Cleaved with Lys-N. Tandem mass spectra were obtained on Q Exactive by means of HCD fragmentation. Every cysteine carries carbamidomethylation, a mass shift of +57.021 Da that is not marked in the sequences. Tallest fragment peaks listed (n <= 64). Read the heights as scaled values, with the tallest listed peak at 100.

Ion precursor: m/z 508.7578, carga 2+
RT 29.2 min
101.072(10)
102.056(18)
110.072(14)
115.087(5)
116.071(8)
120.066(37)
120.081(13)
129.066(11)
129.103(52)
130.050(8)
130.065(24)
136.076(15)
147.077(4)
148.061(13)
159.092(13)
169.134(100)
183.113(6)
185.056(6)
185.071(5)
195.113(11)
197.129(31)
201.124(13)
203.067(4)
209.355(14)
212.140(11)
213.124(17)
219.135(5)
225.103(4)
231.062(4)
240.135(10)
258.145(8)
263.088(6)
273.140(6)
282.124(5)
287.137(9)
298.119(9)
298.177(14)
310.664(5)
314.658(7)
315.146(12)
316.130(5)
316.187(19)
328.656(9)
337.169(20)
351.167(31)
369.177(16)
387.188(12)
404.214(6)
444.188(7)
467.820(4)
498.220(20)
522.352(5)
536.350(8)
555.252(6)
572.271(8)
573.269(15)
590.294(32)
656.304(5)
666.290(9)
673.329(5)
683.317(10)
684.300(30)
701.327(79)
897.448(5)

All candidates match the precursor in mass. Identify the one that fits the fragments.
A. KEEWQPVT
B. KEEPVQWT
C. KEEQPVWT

Candidate A: KEEWQPVT.

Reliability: 99%
Fragment matches:
120.066 → y(1)
219.135 → y(2)
316.187 → y(3)
258.145 → b(2)
387.188 → b(3)
573.269 → b(4)
287.137 → b(4)++
701.327 → b(5)
351.167 → b(5)++
897.448 → b(7)
102.056 → y(1)-H2O
201.124 → y(2)-H2O
298.177 → y(3)-H2O
240.135 → b(2)-H2O
369.177 → b(3)-H2O
555.252 → b(4)-H2O
683.317 → b(5)-H2O
684.300 → b(5)-NH3
673.329 → a(5)
444.188 → int(EWQ)
101.072 → Q immonium
159.092 → W immonium